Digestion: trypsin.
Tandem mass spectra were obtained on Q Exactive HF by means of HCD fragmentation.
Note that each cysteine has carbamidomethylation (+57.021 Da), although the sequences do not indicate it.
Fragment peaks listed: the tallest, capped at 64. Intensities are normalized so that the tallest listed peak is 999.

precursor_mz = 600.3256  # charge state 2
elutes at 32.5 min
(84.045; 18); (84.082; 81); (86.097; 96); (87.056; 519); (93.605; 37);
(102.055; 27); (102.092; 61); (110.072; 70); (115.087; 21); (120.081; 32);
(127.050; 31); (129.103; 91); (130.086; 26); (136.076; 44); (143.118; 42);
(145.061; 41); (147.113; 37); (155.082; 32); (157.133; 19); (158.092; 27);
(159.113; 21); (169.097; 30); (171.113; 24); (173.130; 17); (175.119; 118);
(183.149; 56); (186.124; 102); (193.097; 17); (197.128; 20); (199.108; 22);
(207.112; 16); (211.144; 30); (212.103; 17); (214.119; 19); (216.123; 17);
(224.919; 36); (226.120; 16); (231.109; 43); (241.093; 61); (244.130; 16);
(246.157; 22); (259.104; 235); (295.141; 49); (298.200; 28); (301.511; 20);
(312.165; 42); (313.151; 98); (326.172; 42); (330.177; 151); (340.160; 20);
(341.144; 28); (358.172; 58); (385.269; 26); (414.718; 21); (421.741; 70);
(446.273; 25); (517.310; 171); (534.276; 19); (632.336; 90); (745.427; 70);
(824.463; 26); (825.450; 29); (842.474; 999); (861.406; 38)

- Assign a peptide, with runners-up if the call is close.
  GSNVPLDATAVR, 0.99

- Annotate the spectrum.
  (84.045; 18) none; (84.082; 81) none; (86.097; 96) imm L/I; (87.056; 519) imm N; (93.605; 37) none;
(102.055; 27) none; (102.092; 61) none; (110.072; 70) none; (115.087; 21) none; (120.081; 32) none;
(127.050; 31) b2-H2O; (129.103; 91) none; (130.086; 26) none; (136.076; 44) none; (143.118; 42) internal-AV-CO;
(145.061; 41) b2; (147.113; 37) none; (155.082; 32) none; (157.133; 19) none; (158.092; 27) y1-NH3;
(159.113; 21) none; (169.097; 30) none; (171.113; 24) internal-AV; (173.130; 17) none; (175.119; 118) y1;
(183.149; 56) internal-PL-CO; (186.124; 102) internal-NV-CO; (193.097; 17) none; (197.128; 20) internal-VP; (199.108; 22) none;
(207.112; 16) none; (211.144; 30) internal-PL; (212.103; 17) none; (214.119; 19) internal-NV; (216.123; 17) none;
(224.919; 36) none; (226.120; 16) internal-ATA-H2O; (231.109; 43) a3; (241.093; 61) b3-H2O; (244.130; 16) internal-ATA;
(246.157; 22) none; (259.104; 235) b3; (295.141; 49) none; (298.200; 28) none; (301.511; 20) none;
(312.165; 42) none; (313.151; 98) none; (326.172; 42) internal-PLD; (330.177; 151) a4; (340.160; 20) b4-H2O;
(341.144; 28) b4-NH3; (358.172; 58) b4; (385.269; 26) none; (414.718; 21) none; (421.741; 70) y8^2;
(446.273; 25) y4; (517.310; 171) y5; (534.276; 19) none; (632.336; 90) y6; (745.427; 70) y7;
(824.463; 26) y8-H2O; (825.450; 29) y8-NH3; (842.474; 999) y8; (861.406; 38) none

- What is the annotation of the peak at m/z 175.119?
  m/z 175.119 is due to y1, that is, the last residue (R), charge 1+.